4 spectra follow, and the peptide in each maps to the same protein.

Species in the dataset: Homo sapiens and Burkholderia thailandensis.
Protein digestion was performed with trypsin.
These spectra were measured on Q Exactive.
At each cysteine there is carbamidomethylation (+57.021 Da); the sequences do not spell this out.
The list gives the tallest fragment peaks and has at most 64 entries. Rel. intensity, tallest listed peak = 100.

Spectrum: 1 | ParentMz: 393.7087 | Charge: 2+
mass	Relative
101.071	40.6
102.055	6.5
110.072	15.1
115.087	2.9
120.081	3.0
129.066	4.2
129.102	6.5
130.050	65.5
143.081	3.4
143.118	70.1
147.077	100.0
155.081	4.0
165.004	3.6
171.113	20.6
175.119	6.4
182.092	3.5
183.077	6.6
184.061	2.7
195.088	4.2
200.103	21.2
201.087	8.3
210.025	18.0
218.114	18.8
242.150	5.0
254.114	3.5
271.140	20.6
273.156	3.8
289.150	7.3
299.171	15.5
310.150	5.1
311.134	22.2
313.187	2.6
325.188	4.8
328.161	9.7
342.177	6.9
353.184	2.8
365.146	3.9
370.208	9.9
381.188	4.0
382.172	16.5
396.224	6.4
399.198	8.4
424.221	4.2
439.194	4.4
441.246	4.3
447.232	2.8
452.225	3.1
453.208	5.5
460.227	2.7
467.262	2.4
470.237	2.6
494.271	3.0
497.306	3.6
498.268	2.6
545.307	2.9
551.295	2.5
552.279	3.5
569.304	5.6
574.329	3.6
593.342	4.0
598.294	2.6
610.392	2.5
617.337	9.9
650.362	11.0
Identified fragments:
m/z 147.077: y1 +Q
m/z 218.114: y2 +A
m/z 289.150: y3 +A
m/z 171.113: b2 +GL
m/z 299.171: b3 +Q
m/z 370.208: b4 +A
m/z 498.268: b5 +Q
m/z 569.304: b6 +A
m/z 129.066: y1-H2O
m/z 130.050: y1-NH3
m/z 200.103: y2-H2O
m/z 201.087: y2-NH3
m/z 271.140: y3-H2O
m/z 399.198: y4-H2O
m/z 353.184: b4-NH3
m/z 551.295: b6-H2O
m/z 552.279: b6-NH3
m/z 143.118: a2
m/z 115.087: int(AA-CO)
m/z 143.081: int(AA)
m/z 242.150: int(LQ)
m/z 313.187: int(LQA)
m/z 328.161: int(QAQ)
m/z 342.177: int(AQAA)
m/z 441.246: int(LQAQ)
m/z 101.071: immonium Q
Assignment: GLQAQAAQ
P(correct): 0.99

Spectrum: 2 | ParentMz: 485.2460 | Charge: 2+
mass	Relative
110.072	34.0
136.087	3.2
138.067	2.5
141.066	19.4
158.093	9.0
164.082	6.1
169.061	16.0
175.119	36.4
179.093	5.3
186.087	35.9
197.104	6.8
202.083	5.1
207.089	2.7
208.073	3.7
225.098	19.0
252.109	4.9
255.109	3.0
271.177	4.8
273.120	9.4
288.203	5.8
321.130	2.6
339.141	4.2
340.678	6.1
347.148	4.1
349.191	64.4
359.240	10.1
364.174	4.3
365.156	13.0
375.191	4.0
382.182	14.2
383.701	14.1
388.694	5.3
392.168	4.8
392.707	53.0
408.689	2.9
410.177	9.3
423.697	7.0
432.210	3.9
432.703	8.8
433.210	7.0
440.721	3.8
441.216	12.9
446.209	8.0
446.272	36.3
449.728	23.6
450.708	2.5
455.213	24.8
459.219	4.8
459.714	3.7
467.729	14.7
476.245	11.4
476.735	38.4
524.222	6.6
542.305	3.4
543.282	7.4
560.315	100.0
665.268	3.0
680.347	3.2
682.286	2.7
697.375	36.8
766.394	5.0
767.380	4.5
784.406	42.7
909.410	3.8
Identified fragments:
m/z 175.119: y1 +R
m/z 288.203: y2 +L
m/z 359.240: y3 +A
m/z 446.272: y4 +S
m/z 560.315: y5 +N
m/z 697.375: y6 +H
m/z 349.191: y6^2
m/z 784.406: y7 +S
m/z 392.707: y7^2
m/z 449.728: y8^2 +N
m/z 186.087: b2 +AN
m/z 273.120: b3 +S
m/z 410.177: b4 +H
m/z 524.222: b5 +N
m/z 682.286: b7 +SA
m/z 271.177: y2-NH3
m/z 542.305: y5-H2O
m/z 680.347: y6-NH3
m/z 340.678: y6-NH3^2
m/z 766.394: y7-H2O
m/z 767.380: y7-NH3
m/z 383.701: y7-H2O^2
m/z 440.721: y8-H2O^2
m/z 441.216: y8-NH3^2
m/z 169.061: b2-NH3
m/z 255.109: b3-H2O
m/z 392.168: b4-H2O
m/z 665.268: b7-NH3
m/z 158.093: a2
m/z 382.182: a4
m/z 476.245: prec-H2O^2
m/z 476.735: prec-NH3^2
m/z 197.104: int(SH-CO)
m/z 202.083: int(NS)
m/z 207.089: int(SH-H2O)
m/z 225.098: int(SH)
m/z 252.109: int(HN)
m/z 321.130: int(NSH-H2O)
m/z 339.141: int(NSH)
m/z 110.072: immonium H
Assignment: ANSHNSALR
P(correct): 0.99

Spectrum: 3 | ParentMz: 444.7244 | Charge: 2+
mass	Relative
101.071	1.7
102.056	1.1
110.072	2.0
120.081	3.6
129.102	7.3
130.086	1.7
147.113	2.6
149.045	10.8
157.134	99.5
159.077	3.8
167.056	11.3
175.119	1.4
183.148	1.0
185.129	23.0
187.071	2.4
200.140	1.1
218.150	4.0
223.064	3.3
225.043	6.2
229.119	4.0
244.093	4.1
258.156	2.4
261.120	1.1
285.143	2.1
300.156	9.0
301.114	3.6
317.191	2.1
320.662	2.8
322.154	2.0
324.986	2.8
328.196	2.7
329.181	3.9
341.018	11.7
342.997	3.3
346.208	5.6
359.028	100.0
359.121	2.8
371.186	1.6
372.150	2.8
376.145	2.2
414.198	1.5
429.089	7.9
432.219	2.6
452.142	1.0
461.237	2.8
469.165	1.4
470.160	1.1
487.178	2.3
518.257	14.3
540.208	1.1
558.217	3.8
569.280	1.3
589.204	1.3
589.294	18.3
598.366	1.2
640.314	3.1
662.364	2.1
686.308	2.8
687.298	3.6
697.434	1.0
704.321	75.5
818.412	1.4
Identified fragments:
m/z 147.113: y1 +K
m/z 218.150: y2 +A
m/z 346.208: y3 +Q
m/z 461.237: y4 +D
m/z 518.257: y5 +G
m/z 589.294: y6 +A
m/z 704.321: y7 +D
m/z 185.129: b2 +AI
m/z 300.156: b3 +D
m/z 129.102: y1-H2O
m/z 130.086: y1-NH3
m/z 200.140: y2-H2O
m/z 328.196: y3-H2O
m/z 329.181: y3-NH3
m/z 686.308: y7-H2O
m/z 687.298: y7-NH3
m/z 157.134: a2
m/z 159.077: int(DA-CO)
m/z 187.071: int(DA)
m/z 229.119: int(ID)
m/z 244.093: int(DQ)
m/z 301.114: int(GDQ)
m/z 359.121: int(DAGD)
m/z 372.150: int(AGDQ)
m/z 101.071: immonium Q
Assignment: AIDAGDQAK
P(correct): 0.99

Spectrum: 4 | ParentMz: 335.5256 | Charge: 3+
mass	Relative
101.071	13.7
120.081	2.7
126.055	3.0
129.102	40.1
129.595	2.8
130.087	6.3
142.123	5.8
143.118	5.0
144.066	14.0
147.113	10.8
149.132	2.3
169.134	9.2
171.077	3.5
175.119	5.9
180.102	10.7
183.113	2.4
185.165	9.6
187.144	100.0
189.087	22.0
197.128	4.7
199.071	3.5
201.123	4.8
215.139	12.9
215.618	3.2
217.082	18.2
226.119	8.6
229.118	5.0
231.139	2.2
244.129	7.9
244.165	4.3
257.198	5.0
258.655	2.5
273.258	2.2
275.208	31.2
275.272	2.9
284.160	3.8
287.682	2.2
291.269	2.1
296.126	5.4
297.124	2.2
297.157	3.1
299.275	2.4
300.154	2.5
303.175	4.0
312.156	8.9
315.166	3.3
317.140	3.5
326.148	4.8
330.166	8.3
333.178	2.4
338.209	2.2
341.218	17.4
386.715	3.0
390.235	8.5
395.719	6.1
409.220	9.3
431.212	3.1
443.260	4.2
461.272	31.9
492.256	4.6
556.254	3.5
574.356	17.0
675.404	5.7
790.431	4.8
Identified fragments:
m/z 147.113: y1 +K
m/z 275.208: y2 +K
m/z 390.235: y3 +D
m/z 461.272: y4 +A
m/z 231.139: y4^2
m/z 574.356: y5 +I
m/z 287.682: y5^2
m/z 675.404: y6 +T
m/z 338.209: y6^2
m/z 790.431: y7 +D
m/z 395.719: y7^2
m/z 215.139: b2 +TI
m/z 330.166: b3 +D
m/z 431.212: b4 +T
m/z 129.102: y1-H2O
m/z 130.087: y1-NH3
m/z 257.198: y2-H2O
m/z 129.595: y2-NH3^2
m/z 443.260: y4-H2O
m/z 386.715: y7-H2O^2
m/z 197.128: b2-H2O
m/z 312.156: b3-H2O
m/z 187.144: a2
m/z 189.087: int(DT-CO)
m/z 199.071: int(DT-H2O)
m/z 201.123: int(ID-CO)
m/z 217.082: int(DT)
m/z 229.118: int(ID)
m/z 244.129: int(DK)
m/z 300.154: int(IAD)
m/z 315.166: int(ADK)
Assignment: TIDTIADKK
P(correct): 0.99

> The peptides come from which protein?
Small ribosomal subunit protein bS20 (rpsT, Q2T0K8, Burkholderia thailandensis).

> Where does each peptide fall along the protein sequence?
ANSHNSALR (17-25), AIDAGDQAK (38-46), TIDTIADKK (57-65), GLQAQAAQ (85-92).

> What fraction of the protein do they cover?
They cover 35 of 92 residues (38%).